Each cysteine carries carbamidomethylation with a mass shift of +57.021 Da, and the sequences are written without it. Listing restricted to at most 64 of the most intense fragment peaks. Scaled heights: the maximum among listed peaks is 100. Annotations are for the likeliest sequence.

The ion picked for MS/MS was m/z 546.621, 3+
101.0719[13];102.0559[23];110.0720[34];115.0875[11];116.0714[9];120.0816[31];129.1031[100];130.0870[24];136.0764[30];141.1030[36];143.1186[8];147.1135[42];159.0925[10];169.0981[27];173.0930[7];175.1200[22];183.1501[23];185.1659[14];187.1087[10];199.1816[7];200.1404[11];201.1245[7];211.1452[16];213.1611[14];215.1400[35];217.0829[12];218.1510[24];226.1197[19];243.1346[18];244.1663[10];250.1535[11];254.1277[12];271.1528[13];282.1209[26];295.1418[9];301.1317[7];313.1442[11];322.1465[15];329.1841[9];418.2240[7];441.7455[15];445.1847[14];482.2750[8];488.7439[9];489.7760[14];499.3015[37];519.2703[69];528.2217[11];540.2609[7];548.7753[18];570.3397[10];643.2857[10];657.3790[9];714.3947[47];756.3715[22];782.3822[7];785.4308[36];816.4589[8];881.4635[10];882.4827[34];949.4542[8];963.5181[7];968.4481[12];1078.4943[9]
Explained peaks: y1 +R = 175.1200; y4 +PLN = 499.3015; y4(2+) = 250.1535; y5 +A = 570.3397; y7 +GS = 714.3947; y8 +A = 785.4308; y9 +P = 882.4827; y9(2+) = 441.7455; b3 +SGH = 282.1209; b4 +Y = 445.1847; b6 +TP = 643.2857; b6(2+) = 322.1465; b7 +I = 756.3715; y2-18 = 271.1528; y4-17 = 482.2750; y10-17(2+) = 489.7760; b5-18 = 528.2217; b6-18(2+) = 313.1442; a3 = 254.1277; int(PAG) = 226.1197; imm. H = 110.0720; imm. Y = 136.0764
Sequence: SGHYTPIPAGSAPLNR
Estimated probability: 0.99
Chemical formula: C72H112N22O22
Calculated monoisotopic mass: 1636.8322 Da
Bond coverage: 9 of 15
Residues whose order the peaks leave open: S1-H3, T5-P6, G10-S11, P13-N15

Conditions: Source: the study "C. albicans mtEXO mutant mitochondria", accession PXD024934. Source species: Candida albicans. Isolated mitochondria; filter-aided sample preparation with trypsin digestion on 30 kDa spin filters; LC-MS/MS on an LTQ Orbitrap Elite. Recorded for this sample: material: isolated mitochondria; extract: FASP trypsin digest. Enzyme used for proteolysis: trypsin. Measured on LTQ Orbitrap Elite (HCD).